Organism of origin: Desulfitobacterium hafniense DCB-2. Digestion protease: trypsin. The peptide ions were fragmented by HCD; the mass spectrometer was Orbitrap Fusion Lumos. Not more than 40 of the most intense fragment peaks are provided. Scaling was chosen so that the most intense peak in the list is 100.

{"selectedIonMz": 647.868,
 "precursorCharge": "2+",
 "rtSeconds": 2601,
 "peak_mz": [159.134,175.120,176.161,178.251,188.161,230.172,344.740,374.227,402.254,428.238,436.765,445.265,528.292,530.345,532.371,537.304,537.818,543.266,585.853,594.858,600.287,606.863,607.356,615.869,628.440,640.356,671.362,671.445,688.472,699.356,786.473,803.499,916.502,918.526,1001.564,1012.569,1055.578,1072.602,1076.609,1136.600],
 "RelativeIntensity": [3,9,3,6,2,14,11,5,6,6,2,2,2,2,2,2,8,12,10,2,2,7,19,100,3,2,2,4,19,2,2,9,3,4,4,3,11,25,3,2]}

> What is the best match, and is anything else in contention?
[TMT6plex]-M[Oxidation]DDGVK[TMT6plex]R
Match confidence: confident, 99%

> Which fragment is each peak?
y1 = 175.120, cleaved tag = 230.172, y4++ = 344.740, y5++ = 402.254, b2-CH4SO = 428.238, b3-CH4SO = 543.266, b4-CH4SO = 600.287, parent-CH4SO++ = 615.869, y4-NH3 = 671.445, y4 = 688.472, b5-CH4SO = 699.356, y5-NH3 = 786.473, y5 = 803.499, y6 = 918.526

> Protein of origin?
Transcriptional regulator, Crp/Fnr family (Dhaf_0714, B8FVZ2), residues 1 to 7.

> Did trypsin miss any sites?
Count: 1. Location: after K6.

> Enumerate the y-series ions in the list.
y1, y4, y5 and y6.

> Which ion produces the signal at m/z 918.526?
m/z 918.526 = y6; the last 6 residues (DDGVKR), charge 1+.